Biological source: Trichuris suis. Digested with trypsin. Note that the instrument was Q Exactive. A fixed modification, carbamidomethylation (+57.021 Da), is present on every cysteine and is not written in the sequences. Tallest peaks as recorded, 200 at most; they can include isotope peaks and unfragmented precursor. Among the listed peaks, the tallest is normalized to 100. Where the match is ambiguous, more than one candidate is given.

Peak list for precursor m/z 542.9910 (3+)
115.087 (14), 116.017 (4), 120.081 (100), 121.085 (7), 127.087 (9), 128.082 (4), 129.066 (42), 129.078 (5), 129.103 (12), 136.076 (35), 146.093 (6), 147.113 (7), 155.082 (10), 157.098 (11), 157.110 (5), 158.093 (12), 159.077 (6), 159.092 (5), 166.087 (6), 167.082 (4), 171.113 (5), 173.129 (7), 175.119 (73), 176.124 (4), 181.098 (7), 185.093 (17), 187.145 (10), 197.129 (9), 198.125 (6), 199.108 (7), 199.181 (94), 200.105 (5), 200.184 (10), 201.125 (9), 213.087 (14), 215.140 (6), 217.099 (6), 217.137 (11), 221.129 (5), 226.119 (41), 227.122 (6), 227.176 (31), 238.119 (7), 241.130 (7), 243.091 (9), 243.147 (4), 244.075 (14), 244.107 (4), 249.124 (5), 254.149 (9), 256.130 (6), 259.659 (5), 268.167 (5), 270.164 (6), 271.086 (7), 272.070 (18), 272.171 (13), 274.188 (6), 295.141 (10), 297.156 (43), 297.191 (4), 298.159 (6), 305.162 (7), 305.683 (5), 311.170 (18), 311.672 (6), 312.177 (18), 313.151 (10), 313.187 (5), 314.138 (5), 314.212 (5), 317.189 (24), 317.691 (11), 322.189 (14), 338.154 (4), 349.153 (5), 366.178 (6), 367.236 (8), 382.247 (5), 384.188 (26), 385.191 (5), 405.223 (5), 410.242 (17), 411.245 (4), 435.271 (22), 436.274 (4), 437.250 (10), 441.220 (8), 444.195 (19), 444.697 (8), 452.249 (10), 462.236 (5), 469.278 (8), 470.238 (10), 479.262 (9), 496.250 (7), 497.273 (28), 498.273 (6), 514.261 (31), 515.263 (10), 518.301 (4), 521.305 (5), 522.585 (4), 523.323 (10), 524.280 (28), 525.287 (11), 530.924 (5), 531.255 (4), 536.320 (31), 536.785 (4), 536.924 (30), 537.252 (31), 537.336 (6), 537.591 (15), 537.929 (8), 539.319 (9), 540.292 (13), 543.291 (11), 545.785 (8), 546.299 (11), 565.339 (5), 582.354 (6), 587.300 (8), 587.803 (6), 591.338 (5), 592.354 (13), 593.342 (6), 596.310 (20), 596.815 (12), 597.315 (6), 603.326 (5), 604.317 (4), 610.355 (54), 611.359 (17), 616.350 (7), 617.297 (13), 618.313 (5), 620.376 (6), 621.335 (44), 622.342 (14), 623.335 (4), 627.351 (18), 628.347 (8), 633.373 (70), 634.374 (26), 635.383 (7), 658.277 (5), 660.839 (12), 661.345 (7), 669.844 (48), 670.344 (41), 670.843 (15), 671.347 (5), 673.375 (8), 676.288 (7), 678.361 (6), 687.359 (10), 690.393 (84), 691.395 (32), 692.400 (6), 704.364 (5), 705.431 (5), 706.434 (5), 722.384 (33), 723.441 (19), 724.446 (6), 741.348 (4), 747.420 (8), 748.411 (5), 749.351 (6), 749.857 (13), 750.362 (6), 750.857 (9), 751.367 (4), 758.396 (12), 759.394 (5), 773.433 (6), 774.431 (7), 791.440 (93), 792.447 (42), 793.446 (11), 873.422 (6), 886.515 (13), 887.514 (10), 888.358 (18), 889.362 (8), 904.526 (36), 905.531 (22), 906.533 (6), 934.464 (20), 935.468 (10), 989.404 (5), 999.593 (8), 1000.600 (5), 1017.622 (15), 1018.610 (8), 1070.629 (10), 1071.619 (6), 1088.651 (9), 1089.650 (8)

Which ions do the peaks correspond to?
imm(F) (120.081) | a2 (199.181) | y7 (791.440) | y6 (690.393) | y1 (175.119) | y5 (633.373) | b6 (610.355) | PQA internal (297.156) | y7 iso1 (792.447) | PQ internal (226.119) | y8 (904.526) | y6 iso1 (691.395) | y4 (536.320) | b2 (227.176) | y5 iso1 (634.374) | SPQA internal (384.188) | y5^2+ (317.189) | y8 iso1 (905.531) | y3 (435.271) | b7 (723.441) | b6 iso1 (611.359) | SP internal (185.093) | PQAL internal (410.242) | y2 (322.189) | y8-18 (886.515) | y1-17 (158.093) | y5^2+ iso1 (317.691) | y7 iso2 (793.446) | SP-28 internal (157.098) | SPQ-18 internal (295.141) | a2 iso1 (200.184) | y8-18 iso1 (887.514) | y10-18 (1070.629) | GP internal (155.082) | PQALL internal (523.323) | LT-28 internal (187.145) | SPQ internal (313.151) | IS internal (201.125) | y10 (1088.651) | b5 (539.319) | LT-18 internal (197.129) | GP-28 internal (127.087) | y9-18 (999.593) | y10 iso1 (1089.650) | y6-17 (673.375) | y2-17 (305.162) | y5-17 (616.350) | y5 iso2 (635.383) | imm(F) iso1 (121.085) | PT internal (199.108) | TGP-18 internal (238.119) | PT-18 internal (181.098) | IS-28 internal (173.129) | PQ-28 internal (198.125) | y6 iso2 (692.400) | b7 iso1 (724.446) | y8 iso2 (906.533) | y7-18 (773.433) | TGP internal (256.130) | TG internal (159.077) | PQA internal iso1 (298.159) | PQ internal iso1 (227.122) | LT internal (215.140) | b7-18 (705.431) | y9-18 iso1 (1000.600) | y4-18^2+ (259.659) | QAL internal (313.187) | QA internal (200.105) | SPQA internal iso1 (385.191) | PT-28 internal (171.113) | b7-18 iso1 (706.434) | b3 (314.212) | b5-18 (521.305) | y1-18 (157.110) | SP-18 internal (167.082) | y1 iso1 (176.124) | y3 iso1 (436.274) | PQAL internal iso1 (411.245)

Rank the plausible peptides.
- LISPQALLTGPTLFR: 99%
Likely interfering peptide: QCFTRPDTPSYVR [z=3] - y2 (274.188) | y3 (437.250) | y4 (524.280) | y5 (621.335) | y6 (722.384) | y8 (934.464)